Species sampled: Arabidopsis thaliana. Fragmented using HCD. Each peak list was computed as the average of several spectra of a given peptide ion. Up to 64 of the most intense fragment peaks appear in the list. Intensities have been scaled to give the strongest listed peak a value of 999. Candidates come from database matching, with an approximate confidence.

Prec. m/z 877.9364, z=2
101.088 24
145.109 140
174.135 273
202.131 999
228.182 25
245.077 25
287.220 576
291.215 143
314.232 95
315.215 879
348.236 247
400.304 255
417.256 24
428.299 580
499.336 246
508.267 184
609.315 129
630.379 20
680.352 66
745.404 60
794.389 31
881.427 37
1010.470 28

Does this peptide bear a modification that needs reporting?
Yes. Modification(s): an iTRAQ 4-plex tag on the N-terminus, carbamidomethylation on C12 and an iTRAQ 4-plex tag on K14.

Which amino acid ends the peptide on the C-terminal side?
The residue is lysine (K).

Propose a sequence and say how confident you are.
#1 [iTRAQ4plex]-GILAMDESNATC[Carbamidomethyl]GK[iTRAQ4plex] (confident, 99%)

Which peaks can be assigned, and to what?
202.131 b1 | 315.215 b2 | 428.299 b3 | 287.220 a2 | 174.135 a1 | 400.304 a3 | 348.236 y2 | 499.336 b4 | 508.267 y3 | 291.215 y1 | 145.109 cleaved tag | 609.315 y4 | 680.352 y5 | 745.404 b6 | 881.427 y7 | 794.389 y6 | 1010.470 y8 | 245.077 internal DE | 630.379 b5